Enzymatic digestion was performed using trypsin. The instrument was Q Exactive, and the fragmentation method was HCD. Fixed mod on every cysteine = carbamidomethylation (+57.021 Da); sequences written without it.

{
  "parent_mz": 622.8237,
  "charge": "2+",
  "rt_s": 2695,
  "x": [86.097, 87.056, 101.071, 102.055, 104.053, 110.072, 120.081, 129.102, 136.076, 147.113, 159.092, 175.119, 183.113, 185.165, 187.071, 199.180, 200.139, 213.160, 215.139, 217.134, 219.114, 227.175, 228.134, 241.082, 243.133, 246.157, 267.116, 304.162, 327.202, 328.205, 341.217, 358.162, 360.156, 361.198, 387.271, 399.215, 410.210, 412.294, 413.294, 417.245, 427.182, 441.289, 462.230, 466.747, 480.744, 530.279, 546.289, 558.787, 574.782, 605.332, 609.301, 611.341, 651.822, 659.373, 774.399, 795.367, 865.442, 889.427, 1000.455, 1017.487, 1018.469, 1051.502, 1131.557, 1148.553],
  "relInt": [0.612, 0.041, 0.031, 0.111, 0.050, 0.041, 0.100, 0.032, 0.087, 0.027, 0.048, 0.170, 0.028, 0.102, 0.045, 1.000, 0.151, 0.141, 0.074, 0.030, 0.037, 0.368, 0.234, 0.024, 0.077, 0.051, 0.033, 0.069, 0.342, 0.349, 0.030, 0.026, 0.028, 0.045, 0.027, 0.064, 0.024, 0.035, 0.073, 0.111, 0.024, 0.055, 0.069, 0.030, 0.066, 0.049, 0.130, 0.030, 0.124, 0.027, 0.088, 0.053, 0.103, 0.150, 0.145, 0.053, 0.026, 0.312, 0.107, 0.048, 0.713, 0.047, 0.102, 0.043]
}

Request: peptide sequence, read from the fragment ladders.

The precursor at m/z 622.8237 with charge 2+ has a neutral mass of 1243.633 Da.

In the y series, reading runs from the C-terminus and begins at water plus a proton (19.018):
y1 175.119: +156.101 = R
y2 304.162: +129.043 = E
y3 417.245: +113.083 = L/I
y4 546.289: +129.044 = E
y5 659.373: +113.084 = L/I
y6 774.399: +115.026 = D
y7 889.427: +115.028 = D
y8 1018.469: +129.042 = a mass that would fit E
y9 1131.557: +113.088 = L/I
Remainder from the last y ion to MH+: 113.08 = L/I

Together the steps give LL[129.042 Da]DDLELER, with each open stretch written as its mass. Read L as L or I.

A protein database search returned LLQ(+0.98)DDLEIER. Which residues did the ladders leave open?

129.042: Q(+0.98), 129.043 by calculation
Whole peptide: calculated 1243.630 Da, measured 1243.633.

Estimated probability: 99%
Fragment matches:
175.119  y1
304.162  y2
417.245  y3
546.289  y4
659.373  y5
774.399  y6
889.427  y7
1018.469  y8
1131.557  y9
227.175  b2
1000.455  y8-18
199.180  a2
215.139  int LQ(+0.98)-28
243.133  int LQ(+0.98)
358.162  int LQ(+0.98)D
86.097  L/I immonium
102.055  E immonium